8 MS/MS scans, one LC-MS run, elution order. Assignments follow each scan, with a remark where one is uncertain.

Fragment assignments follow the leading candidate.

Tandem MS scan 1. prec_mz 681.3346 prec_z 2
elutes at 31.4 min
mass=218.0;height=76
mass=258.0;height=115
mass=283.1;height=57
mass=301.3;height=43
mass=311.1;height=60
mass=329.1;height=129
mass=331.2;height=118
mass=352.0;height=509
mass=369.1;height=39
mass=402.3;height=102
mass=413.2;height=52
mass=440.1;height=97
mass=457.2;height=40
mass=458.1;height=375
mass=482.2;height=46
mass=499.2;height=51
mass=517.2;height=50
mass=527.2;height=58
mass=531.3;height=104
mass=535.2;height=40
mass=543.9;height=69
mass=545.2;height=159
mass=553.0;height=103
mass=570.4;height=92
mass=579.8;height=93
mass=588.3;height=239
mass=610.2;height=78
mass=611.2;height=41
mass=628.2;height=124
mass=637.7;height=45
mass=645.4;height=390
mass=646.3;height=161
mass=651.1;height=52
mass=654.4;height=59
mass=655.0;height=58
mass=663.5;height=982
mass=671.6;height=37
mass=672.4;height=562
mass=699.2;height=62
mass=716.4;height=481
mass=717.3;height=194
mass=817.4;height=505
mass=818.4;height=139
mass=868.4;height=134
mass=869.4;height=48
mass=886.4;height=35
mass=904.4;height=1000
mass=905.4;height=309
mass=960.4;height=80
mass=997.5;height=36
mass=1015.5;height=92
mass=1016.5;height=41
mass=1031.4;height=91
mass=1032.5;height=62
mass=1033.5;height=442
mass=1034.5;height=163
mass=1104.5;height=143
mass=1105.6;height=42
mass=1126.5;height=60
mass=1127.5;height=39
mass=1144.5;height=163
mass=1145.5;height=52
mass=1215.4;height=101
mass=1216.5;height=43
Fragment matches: 904.4 y9, 672.4 p-H2O 2+, 817.4 y8, 716.4 y7, 1033.5 y10, 645.4 y6, 458.1 b5, 905.4 y9 isotope, 588.3 y12 2+, 1034.5 y10 isotope, 1144.5 b12, 545.2 b6, 1104.5 y11, 818.4 y8 isotope, 329.1 b4, 628.2 b7-H2O, 331.2 y3, 258.0 b3, 531.3 y5, 553.0 y11 2+, 402.3 y4, 1215.4 b13, 440.1 b5-H2O, 1015.5 y10-H2O, 1031.4 b11, 960.4 b10, 218.0 y2, 1032.5 b11 isotope, 311.1 b4-H2O, 1126.5 b12-H2O, 527.2 b6-H2O, 1145.5 b12 isotope, 1216.5 b13 isotope, 301.3 a4, 1105.6 y11 isotope, 886.4 y9-H2O
Proposed peptide: ADAAQ(+0.98)STANEALAK
Probability correct: 99%
Mods: deamidation on Q5
Share of listed intensity explained: 68%
Bonds covered: 12 of 13
Precursor neutral mass: 1360.655 Da
Order not shown by the fragments: A1-D2

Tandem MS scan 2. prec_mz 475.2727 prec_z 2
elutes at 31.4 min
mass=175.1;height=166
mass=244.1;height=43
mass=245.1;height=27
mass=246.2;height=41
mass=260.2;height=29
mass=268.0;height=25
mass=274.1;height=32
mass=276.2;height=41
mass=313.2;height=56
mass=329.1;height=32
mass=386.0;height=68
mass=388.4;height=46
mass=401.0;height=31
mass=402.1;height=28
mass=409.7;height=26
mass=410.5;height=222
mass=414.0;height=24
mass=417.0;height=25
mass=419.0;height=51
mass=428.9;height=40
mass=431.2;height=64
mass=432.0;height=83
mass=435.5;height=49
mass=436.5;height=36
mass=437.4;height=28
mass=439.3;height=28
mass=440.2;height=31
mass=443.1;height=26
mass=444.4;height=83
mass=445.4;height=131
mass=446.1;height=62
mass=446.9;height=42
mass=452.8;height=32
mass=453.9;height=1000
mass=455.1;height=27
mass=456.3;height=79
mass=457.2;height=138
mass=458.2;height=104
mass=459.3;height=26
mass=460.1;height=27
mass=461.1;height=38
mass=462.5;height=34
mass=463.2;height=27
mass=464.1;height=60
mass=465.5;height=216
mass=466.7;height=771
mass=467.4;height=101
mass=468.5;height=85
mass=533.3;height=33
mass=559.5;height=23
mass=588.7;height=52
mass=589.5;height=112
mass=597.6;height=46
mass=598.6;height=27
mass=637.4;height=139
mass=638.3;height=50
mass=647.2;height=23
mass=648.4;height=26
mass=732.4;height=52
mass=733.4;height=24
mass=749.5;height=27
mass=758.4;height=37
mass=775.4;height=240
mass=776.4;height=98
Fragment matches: 466.7 p-H2O 2+, 775.4 b6, 175.1 y1, 637.4 y5, 313.2 b2, 638.3 y5 isotope, 758.4 b6-NH3
Proposed peptide: (+43.01)-LRPLHDR
Probability correct: 70%
Alternative assignments: anything else, probability 30%
Precursor neutral mass: 948.531 Da

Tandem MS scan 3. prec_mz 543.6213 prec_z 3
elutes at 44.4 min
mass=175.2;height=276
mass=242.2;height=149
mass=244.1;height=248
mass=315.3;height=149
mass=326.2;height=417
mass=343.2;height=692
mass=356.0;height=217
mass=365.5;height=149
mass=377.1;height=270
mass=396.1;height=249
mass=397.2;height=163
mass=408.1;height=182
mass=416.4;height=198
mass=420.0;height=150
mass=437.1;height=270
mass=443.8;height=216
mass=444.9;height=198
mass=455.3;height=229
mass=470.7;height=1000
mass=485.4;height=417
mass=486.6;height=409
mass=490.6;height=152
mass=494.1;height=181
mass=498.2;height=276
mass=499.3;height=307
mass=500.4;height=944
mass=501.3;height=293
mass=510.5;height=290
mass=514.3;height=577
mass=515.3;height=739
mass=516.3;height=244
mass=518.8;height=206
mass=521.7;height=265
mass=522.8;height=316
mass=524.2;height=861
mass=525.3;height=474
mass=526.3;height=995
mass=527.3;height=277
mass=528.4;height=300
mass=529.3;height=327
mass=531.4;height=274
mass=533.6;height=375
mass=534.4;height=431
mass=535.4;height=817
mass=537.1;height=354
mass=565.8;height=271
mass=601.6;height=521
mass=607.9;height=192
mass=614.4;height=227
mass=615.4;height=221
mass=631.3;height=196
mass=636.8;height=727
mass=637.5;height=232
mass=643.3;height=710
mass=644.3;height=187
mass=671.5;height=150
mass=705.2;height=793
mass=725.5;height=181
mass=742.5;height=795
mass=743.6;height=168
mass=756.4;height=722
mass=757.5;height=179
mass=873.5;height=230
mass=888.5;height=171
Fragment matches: nothing assigned
Proposed peptide: none found
Precursor neutral mass: 1627.842 Da

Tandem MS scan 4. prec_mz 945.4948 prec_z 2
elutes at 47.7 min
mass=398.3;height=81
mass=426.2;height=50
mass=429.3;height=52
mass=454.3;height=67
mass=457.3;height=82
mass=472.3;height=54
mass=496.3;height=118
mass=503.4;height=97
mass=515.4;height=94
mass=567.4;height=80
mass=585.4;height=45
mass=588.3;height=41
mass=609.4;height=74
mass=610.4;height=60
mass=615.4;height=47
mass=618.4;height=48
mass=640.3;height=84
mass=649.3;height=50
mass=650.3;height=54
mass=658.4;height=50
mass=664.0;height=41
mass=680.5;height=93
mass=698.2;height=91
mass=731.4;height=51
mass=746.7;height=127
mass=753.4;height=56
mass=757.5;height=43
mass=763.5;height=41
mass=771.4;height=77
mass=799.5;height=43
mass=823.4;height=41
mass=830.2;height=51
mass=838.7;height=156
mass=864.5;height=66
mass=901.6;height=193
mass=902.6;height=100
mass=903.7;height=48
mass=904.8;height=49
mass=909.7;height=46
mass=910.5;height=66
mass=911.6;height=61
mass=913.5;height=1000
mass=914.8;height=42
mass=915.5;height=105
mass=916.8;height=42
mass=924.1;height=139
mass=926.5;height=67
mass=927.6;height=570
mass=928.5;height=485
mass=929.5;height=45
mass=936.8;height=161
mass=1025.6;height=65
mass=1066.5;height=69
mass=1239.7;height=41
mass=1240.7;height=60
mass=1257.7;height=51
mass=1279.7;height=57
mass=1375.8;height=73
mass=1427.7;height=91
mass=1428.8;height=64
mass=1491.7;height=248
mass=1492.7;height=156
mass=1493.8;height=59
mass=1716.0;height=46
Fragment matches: 1491.7 y14, 936.8 p-NH3 2+, 1492.7 y14 isotope, 746.7 y14 2+, 515.4 y5, 698.2 y13 2+, 640.3 y12 2+, 398.3 b4, 1066.5 y10, 910.5 b9, 864.5 y8, 1025.6 b10, 1279.7 y12, 823.4 b8
Proposed peptide: KVGIPDNVSDSM(+15.99)DLLAAK with an M+1 precursor
Probability correct: 85%
Alternative assignments: anything else, probability 15%
Mods: oxidation on M12
Share of listed intensity explained: 21%
Bonds covered: 7 of 17
Precursor neutral mass: 1888.975 Da (M+1 peak)
Order not shown by the fragments: K1-I4, N7-V8, S11-D13, L14-K18

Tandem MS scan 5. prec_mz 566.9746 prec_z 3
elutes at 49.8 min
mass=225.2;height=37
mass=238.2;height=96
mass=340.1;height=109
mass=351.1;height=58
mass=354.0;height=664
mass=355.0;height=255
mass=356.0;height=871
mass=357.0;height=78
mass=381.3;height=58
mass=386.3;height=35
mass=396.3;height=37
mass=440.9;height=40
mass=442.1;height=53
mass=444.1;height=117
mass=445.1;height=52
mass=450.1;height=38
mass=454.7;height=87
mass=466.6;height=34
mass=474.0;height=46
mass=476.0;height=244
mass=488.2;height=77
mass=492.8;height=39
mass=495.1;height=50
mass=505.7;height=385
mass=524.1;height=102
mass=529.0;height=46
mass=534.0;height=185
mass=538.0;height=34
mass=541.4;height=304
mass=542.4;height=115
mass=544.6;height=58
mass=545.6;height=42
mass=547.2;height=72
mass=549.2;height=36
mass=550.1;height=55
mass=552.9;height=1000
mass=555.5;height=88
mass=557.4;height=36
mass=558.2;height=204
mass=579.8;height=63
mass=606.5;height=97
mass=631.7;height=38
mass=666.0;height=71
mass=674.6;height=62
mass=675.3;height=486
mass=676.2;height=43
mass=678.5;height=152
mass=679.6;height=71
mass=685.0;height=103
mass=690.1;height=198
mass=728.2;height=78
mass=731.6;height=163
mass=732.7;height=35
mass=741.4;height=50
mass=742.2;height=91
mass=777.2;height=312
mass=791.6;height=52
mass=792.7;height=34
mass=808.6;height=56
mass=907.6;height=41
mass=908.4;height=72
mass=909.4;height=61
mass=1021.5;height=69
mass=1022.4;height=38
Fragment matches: 675.3 y12 2+, 505.7 y9 2+, 777.2 b14 2+, 541.4 y5, 690.1 b6, 534.0 y14 3+, 731.6 y13 2+, 678.5 y6, 542.4 y5 isotope, 340.1 y6 2+, 685.0 b12 2+, 606.5 y11 2+, 238.2 b2, 454.7 b8 2+, 488.2 b4, 908.4 b8, 679.6 y6 isotope, 1021.5 b9, 579.8 b10 2+, 351.1 b3, 381.3 b7 2+, 791.6 y7, 741.4 b13 2+, 1022.4 b9 isotope, 396.3 y7 2+, 792.7 y7 isotope
Proposed peptide: (+43.01)-GHIHSDAFLHPILAK
Probability correct: 85%
Alternative assignments: anything else, probability 15%
Mods: carbamylation on the N-terminus
Share of listed intensity explained: 41%
Bonds covered: 12 of 14
Precursor neutral mass: 1697.902 Da
Order not shown by the fragments: S5-D6, P11-I12

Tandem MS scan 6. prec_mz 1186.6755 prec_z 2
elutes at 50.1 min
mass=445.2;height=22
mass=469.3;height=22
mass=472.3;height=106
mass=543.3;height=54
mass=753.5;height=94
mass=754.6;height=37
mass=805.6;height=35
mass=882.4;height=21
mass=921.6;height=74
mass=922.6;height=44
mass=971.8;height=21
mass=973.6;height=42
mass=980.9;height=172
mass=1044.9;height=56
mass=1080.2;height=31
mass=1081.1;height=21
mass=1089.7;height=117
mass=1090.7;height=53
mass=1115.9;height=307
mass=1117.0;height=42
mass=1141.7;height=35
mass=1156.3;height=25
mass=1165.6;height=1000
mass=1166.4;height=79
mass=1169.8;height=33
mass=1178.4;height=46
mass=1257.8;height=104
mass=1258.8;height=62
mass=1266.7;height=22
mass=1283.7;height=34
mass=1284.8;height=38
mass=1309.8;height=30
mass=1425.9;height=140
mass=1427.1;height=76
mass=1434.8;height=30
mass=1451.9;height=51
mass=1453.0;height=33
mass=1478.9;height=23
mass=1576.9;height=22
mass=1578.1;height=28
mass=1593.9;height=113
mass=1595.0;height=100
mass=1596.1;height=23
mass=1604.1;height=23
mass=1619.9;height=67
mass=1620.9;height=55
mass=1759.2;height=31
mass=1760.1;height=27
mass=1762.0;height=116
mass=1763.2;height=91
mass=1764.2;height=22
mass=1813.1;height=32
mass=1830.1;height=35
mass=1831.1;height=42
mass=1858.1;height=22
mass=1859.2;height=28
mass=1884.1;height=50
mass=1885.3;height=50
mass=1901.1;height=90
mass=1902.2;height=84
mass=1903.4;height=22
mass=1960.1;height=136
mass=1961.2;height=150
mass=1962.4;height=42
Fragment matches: 1115.9 y24 2+, 980.9 y21 2+, 1961.2 y21 isotope, 1425.9 y15, 1960.1 y21, 1089.7 y11, 1762.0 y19, 1593.9 y17, 472.3 y4, 1257.8 y13, 1595.0 y17 isotope, 753.5 y7, 1763.2 y19 isotope, 1901.1 b21, 1902.2 b21 isotope, 921.6 y9, 1619.9 b18, 1258.8 y13 isotope, 1620.9 b18 isotope, 543.3 y5, 1090.7 y11 isotope, 1451.9 b16, 1884.1 b21-NH3, 1885.3 b21-NH3 isotope, 922.6 y9 isotope, 1831.1 b20 isotope, 754.6 y7 isotope, 1830.1 b20, 1283.7 b14, 1453.0 b16 isotope, 1813.1 b20-NH3, 1080.2 y23 2+, 1434.8 b16-NH3, 1478.9 y16-H2O, 1576.9 y17-NH3, 1266.7 b14-NH3
Proposed peptide: (+43.01)-VAAKPTPAPAPAPAPAPAPIAPVEK
Probability correct: 80%
Alternative assignments: anything else, probability 20%
Precursor neutral mass: 2371.336 Da

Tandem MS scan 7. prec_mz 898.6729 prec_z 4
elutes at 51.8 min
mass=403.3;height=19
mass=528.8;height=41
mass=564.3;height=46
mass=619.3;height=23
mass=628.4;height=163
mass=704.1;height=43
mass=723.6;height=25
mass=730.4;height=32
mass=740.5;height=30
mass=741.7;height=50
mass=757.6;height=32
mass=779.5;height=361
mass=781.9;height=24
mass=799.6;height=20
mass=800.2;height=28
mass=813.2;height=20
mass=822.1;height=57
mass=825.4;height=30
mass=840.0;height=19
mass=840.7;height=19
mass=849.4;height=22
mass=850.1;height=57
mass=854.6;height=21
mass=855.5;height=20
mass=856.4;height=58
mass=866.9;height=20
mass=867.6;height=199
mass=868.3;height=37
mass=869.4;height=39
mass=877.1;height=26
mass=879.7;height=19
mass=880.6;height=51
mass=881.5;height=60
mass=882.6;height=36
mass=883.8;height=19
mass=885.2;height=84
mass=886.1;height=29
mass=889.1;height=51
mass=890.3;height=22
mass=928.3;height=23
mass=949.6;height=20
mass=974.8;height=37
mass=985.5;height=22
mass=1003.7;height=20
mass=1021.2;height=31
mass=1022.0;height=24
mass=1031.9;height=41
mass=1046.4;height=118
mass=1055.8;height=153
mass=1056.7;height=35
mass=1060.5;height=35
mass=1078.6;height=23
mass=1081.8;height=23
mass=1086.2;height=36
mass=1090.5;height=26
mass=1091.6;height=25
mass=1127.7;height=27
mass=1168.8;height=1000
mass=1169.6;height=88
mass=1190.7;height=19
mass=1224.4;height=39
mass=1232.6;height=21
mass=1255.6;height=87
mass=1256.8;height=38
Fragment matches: 1168.8 y18 2+, 779.5 y18 3+, 628.4 b14 2+, 1055.8 y16 2+, 1046.4 y16-H2O 2+, 1255.6 b14, 985.5 b11
Proposed peptide: AAAEGVGKDADAAQPEPNWQEQAEQYRNDYLR with an M+1 precursor
Probability correct: 85%
Alternative assignments: anything else, probability 15%
Mods: none
Share of listed intensity explained: 48%
Bonds covered: 3 of 31
Precursor neutral mass: 3590.662 Da (M+1 peak)
Order not shown by the fragments: A1-D11, A12-Q14, P15-E16, P17-R32

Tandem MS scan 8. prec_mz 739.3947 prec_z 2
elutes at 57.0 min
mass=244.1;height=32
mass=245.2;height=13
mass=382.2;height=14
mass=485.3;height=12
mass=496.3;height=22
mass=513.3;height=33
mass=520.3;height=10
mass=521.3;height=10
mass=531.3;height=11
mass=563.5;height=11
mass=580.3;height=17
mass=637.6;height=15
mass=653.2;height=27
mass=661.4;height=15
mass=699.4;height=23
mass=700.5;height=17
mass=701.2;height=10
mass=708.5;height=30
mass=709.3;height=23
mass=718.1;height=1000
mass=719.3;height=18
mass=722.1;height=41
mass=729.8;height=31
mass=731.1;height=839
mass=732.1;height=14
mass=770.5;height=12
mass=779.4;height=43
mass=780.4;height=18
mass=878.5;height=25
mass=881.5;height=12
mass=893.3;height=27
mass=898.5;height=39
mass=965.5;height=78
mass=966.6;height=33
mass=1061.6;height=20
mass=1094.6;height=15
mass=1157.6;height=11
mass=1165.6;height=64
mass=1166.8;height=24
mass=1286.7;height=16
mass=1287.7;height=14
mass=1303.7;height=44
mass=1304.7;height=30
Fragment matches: 965.5 y8, 1165.6 y10, 779.4 y6, 898.5 b8, 966.6 y8 isotope, 513.3 b4, 708.5 y5, 878.5 y7, 1166.8 y10 isotope, 699.4 b6, 496.3 b4-NH3, 1061.6 b9, 780.4 y6 isotope, 770.5 b7
Proposed peptide: (+43.01)-LRAESVAQYLER
Probability correct: 85%
Alternative assignments: anything else, probability 15%
Mods: carbamylation on the N-terminus
Share of listed intensity explained: 16%
Bonds covered: 7 of 11
Precursor neutral mass: 1476.775 Da
Order not shown by the fragments: L1-R2, A3-E4, L10-R12

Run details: Source organism: Acidithiobacillus caldus. Recorded for this sample: strain: DSM 8584; genome: GCF_000175575.2; setting: axenic continuous culture, 38 °C; medium: Mackintosh basal salt medium with 5 mM potassium tetrathionate, pH 2.0. Proteins were digested with trypsin. Acquisition details: instrument LTQ Orbitrap Elite, fragmentation CID. Fragments were measured at unit resolution, so match them within 0.5 m/z.